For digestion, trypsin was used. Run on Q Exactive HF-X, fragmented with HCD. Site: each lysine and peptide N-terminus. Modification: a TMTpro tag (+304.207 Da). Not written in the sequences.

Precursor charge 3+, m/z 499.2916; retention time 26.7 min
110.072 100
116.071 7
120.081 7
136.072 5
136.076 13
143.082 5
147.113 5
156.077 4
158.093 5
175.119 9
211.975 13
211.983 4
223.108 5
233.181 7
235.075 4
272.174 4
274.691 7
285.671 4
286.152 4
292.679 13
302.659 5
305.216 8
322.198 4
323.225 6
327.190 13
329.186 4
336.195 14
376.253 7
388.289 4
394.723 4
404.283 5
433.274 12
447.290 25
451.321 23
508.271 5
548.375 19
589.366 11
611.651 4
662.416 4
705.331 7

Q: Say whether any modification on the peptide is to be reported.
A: No modification to report.

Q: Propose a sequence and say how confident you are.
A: AAHSYNPK
Reliability: very high

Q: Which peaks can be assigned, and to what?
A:
mz,ion
451.321,y1+
548.375,y2+
274.691,y2++
662.416,y3+
376.253,b1+
447.290,b2+
292.679,b3++
336.195,b4++
327.190,b4-H2O++
110.072,immonium H
136.076,immonium Y
305.216,cleaved tag

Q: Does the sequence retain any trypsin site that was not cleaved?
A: Missed cleavages: none.

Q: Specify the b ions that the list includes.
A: b1, b2, b3 and b4.

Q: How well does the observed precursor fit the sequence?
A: The m/z calculates to 499.2886, so the error is +6.0 ppm.

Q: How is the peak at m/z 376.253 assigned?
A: m/z: 376.253 | Ion: b1+ | Description: the first residue (A), charge 1+